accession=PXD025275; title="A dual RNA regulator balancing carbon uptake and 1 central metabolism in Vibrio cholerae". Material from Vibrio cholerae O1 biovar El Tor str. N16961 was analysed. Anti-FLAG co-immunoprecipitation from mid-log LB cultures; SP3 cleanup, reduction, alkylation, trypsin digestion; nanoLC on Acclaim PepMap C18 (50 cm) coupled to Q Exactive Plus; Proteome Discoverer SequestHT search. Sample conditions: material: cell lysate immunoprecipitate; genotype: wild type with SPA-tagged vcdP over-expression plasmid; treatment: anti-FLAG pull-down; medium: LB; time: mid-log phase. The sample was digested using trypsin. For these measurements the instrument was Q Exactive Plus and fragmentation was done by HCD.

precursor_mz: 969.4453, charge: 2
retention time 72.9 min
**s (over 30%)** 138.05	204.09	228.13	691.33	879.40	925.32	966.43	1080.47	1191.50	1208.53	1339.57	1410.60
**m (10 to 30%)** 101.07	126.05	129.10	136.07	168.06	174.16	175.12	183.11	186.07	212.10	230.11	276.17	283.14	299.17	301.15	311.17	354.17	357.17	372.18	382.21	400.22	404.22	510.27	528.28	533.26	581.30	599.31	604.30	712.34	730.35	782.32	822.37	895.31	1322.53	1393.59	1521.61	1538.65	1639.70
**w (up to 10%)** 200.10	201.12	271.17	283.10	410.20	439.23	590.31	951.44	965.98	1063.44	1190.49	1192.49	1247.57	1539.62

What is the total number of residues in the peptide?
Number of residues: 19.

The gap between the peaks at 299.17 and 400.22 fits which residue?
gap=101.05; residue=threonine (T); residue mass=101.05

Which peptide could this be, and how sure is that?
AGVATQAMQNSGMSAEQTR (confident)

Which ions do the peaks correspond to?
{"y1": 175.12, "y2": 276.17, "y3": 404.22, "y4": 533.26, "y5": 604.30, "y6": 691.33, "y7": 822.37, "y8": 879.40, "y9": 966.43, "y10": 1080.47, "y11": 1208.53, "y12": 1339.57, "y13": 1410.60, "y14": 1538.65, "y15": 1639.70, "b3": 228.13, "b4": 299.17, "b5": 400.22, "b6": 528.28, "b7": 599.31, "b8": 730.35, "y10-NH3": 1063.44, "y11-NH3": 1191.50, "y12-NH3": 1322.53, "b5-H2O": 382.21, "b6-H2O": 510.27, "b7-H2O": 581.30, "b8-H2O": 712.34, "a2": 101.07, "a4": 271.17, "internal QA": 200.10, "internal TQ-H2O": 212.10, "internal TQ": 230.11, "internal ATQ-H2O": 283.14, "internal ATQ": 301.15, "internal ATQA": 372.18}